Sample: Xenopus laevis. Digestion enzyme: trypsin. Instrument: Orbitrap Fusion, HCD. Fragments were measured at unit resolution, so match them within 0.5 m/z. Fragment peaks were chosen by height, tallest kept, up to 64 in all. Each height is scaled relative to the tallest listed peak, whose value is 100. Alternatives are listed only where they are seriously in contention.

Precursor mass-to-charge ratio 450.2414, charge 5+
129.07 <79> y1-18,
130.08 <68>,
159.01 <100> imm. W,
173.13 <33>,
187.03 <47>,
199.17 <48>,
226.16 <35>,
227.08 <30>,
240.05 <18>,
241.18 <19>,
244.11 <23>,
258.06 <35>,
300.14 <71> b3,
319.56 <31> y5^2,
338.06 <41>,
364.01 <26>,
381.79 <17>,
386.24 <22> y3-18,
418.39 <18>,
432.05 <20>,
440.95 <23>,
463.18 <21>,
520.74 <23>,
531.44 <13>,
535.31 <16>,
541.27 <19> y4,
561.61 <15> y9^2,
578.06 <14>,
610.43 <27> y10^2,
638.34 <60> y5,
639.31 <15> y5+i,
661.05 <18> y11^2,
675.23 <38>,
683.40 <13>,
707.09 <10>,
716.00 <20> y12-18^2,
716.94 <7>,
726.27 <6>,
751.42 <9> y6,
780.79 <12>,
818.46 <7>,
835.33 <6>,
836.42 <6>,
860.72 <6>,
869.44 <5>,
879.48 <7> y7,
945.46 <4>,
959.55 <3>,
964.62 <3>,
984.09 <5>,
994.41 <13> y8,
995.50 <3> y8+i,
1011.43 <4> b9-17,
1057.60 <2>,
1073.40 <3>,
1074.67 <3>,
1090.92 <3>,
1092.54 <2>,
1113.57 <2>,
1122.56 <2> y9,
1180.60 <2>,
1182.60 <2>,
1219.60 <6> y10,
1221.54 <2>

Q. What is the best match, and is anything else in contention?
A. {"LGELWAEQTPKDKLPHEQK": "99%"}

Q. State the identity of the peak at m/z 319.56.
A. The identity of the m/z 319.56 peak is y5^2: the last 5 residues (PHEQK), charge 2+.

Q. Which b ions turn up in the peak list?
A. b3.

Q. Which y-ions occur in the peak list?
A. y4, y5, y6, y7, y8, y9, y10 and y11.

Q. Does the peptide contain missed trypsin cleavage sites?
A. The count is 2, after K11 and K13.